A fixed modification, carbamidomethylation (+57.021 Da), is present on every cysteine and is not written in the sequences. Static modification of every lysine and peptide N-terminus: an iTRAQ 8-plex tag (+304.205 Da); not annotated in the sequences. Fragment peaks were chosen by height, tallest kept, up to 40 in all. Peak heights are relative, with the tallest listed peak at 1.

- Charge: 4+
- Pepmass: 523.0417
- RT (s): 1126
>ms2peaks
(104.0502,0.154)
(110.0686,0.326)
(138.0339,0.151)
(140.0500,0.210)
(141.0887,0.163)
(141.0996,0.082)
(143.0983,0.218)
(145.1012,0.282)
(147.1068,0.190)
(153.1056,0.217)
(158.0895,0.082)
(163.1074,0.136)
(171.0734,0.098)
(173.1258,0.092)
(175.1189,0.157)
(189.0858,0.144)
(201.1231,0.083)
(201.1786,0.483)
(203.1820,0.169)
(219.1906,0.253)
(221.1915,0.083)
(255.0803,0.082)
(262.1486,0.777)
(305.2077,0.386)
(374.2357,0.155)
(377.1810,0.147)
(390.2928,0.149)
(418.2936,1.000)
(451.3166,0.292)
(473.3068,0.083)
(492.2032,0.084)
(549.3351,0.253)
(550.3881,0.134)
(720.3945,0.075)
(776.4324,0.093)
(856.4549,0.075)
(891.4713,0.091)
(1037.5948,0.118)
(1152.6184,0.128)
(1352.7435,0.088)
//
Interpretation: IMTSTVDIKDDSR [almost certain]
Modified residues: only the fixed ones | Formula: C74[13C]14H153N23[15N]2O30S | Calculated monoisotopic mass: 2088.1346 Da | Precursor mass error: +1.5 ppm | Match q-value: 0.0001 | Observed mass: 2088.138 Da | Residues the ladder does not order: T5-V6, I8-K9
Annotation: 418.29 [b1] | 262.15 [y2] | 549.34 [b2] | 175.12 [y1] | 104.05 [imm(M)] | 377.18 [y3] | 1152.62 [y7] | 1037.59 [y6] | 1352.74 [y9] | 492.20 [y4] | 158.09 [y1-NH3] | 720.39 [y10²⁺]

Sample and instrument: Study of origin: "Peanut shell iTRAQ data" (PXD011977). Organism of origin: Arachis hypogaea. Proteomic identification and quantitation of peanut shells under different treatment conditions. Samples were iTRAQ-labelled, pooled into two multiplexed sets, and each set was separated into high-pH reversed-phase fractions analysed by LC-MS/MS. Sample conditions: run type: fraction series; material: shell; extract: high-pH reversed-phase peptide fraction; itraq channels: mixed treatment conditions. Digested with trypsin. Measured on TripleTOF 5600.